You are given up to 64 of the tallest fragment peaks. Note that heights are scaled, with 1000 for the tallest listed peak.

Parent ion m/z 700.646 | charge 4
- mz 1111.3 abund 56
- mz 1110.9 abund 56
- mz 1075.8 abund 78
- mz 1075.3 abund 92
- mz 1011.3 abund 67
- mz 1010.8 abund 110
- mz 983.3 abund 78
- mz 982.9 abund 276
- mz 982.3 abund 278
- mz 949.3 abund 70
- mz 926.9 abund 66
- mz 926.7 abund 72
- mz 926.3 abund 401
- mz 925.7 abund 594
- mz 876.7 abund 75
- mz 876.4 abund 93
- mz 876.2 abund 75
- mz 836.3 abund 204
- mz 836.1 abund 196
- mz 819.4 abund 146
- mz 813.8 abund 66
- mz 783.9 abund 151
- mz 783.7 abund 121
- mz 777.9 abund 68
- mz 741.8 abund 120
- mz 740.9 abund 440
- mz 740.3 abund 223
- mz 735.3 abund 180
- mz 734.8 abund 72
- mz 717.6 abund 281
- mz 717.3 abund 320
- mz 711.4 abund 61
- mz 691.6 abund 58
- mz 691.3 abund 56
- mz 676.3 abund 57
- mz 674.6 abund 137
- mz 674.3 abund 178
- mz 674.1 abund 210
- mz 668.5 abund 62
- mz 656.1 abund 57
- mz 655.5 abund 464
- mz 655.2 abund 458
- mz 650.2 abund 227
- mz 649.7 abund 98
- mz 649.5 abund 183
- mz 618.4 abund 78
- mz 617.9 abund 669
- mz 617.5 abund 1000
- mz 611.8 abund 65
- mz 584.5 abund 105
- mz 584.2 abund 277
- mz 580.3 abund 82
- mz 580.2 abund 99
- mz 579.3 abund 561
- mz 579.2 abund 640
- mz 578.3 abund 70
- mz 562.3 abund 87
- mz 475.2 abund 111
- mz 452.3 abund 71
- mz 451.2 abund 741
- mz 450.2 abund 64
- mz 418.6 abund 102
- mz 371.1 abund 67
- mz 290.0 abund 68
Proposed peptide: (+304.21)-SLK(+304.21)DDPSQSANVLGEAQK(+304.21), 99%
PTMs: a TMTpro tag on the N-terminus, a TMTpro tag on K3 and a TMTpro tag on K18; Formula: C102[13C]21H206N26[15N]6O40; Measured neutral mass: 2798.555 Da; Specificity: one end was not made by the enzyme
Peak labels: 617.5 = y9(2+), 451.2 = y1, 579.2 = y2, 925.7 = b12(2+), 982.3 = b13(2+), 584.2 = b5(2+), 650.2 = y3, 740.3 = b8(2+), 836.3 = y5, 783.9 = b9(2+), 819.4 = b10(2+) or y5-17, 475.2 = y6(2+), 1010.8 = b14(2+), 418.6 = y5(2+), 876.4 = b11(2+), 1075.3 = b15(2+), 452.3 = y1 isotope, 949.3 = y6, 676.3 = b7(2+), 1110.9 = b16(2+)

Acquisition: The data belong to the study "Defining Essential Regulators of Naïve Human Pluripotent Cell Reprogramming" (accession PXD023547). The sample under study is from Homo sapiens. Dual cross-linking (DSG, formaldehyde), feeder depletion, nuclear chromatin sonication, anti-PCGF3+5 immunoprecipitation, on-bead trypsin digestion, TMT 16-plex labelling (qPLEX-RIME), Orbitrap Fusion Lumos LC-MS/MS; processed in Proteome Discoverer. Sample details: material: pluripotent stem cell chromatin; extract: anti-PCGF3+5 chromatin immunoprecipitation (RIME). Peptides were produced with trypsin as the protease. Instrument used: Orbitrap Fusion Lumos. Fragmentation used: CID. Fragment m/z values are accurate only to about 0.5.